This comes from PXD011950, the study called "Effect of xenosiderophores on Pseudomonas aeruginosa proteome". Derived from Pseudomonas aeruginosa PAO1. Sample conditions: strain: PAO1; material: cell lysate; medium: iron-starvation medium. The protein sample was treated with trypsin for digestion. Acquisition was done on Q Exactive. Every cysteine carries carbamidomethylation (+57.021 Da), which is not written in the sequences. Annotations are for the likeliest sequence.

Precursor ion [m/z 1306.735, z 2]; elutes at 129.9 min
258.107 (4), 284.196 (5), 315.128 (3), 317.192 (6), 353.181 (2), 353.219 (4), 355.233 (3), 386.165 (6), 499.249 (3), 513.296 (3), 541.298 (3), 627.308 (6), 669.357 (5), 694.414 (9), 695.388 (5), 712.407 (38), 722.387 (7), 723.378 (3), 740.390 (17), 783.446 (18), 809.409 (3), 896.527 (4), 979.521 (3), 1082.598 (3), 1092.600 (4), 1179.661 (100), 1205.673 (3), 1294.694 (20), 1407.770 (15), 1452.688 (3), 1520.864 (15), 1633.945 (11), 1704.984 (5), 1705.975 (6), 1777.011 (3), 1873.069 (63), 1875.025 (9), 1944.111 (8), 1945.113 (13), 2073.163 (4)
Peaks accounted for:
m/z 1179.66: y11+
m/z 1873.07: y18+
m/z 712.41: y7+
m/z 1294.69: y12+
m/z 783.45: y8+
m/z 740.39: b8+
m/z 1520.86: y14+
m/z 1407.77: y13+
m/z 1945.11: y19+ M+1
m/z 1633.95: y15+
m/z 1944.11: y19+
m/z 722.39: b8-H2O+
m/z 386.17: int. AGEQ
m/z 1705.98: y16+ M+1
m/z 317.19: y3+
m/z 284.20: b3+
m/z 1704.98: y16+
m/z 669.36: b7+
m/z 695.39: y7-NH3+
m/z 896.53: y9+
m/z 1092.60: b12+
m/z 258.11: int. EQ
m/z 353.22: int. PAAL
m/z 979.52: b11+
m/z 315.13: int. GEQ
m/z 355.23: b4+
m/z 541.30: b6+
m/z 1082.60: y10+
m/z 1205.67: b13+
Proposed peptide: GLLAGEQAPAALLLDPWLAPQAVAAR [0.99]
Modified residues: none; Formula: C120H194N32O33; Monoisotopic mass: 2611.4486 Da; Cleavages seen: 16 of 25; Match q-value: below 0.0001; Order not fixed by the main ion series: G1-L3, G5-E6, P9-A10, P20-V23, A24-R26